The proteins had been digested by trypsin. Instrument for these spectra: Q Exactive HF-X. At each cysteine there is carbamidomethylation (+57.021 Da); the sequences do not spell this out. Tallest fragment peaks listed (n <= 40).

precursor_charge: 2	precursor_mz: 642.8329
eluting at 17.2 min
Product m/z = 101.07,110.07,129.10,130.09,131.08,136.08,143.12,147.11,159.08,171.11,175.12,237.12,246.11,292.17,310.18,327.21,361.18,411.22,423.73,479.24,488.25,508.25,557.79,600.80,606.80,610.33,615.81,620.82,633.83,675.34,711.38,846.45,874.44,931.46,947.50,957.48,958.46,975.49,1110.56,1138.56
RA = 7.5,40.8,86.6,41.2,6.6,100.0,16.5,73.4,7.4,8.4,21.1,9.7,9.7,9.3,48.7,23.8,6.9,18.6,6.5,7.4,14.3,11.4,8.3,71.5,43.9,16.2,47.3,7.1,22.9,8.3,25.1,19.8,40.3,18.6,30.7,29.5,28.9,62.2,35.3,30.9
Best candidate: AVRPGETYTYK
How sure: 0.99
Modified residues: none
Chemical formula: C58H89N15O18
Precursor error: +0.2 ppm
Matched intensity: 71%
Bonds covered: 7 of 10
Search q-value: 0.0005
Precursor neutral mass: 1283.651 Da
Residues whose order the peaks leave open: A1-V2, P4-E6
Peak annotations: y1-H2O (129.10) | y1-NH3 (130.09) | immonium Y (136.08) | a2 (143.12) | y1 (147.11) | b2 (171.11) | y2-H2O (292.17) | y2 (310.18) | b3 (327.21) | y3 (411.22) | b9-H2O(2+) (479.24) | b9(2+) (488.25) | b6 (610.33) | parent-H2O(2+) (633.83) | y5 (675.34) | b7 (711.38) | a8 (846.45) | b8 (874.44) | a9 (947.50) | b9-H2O (957.48) | y8 (958.46) | b9 (975.49) | a10 (1110.56) | b10 (1138.56)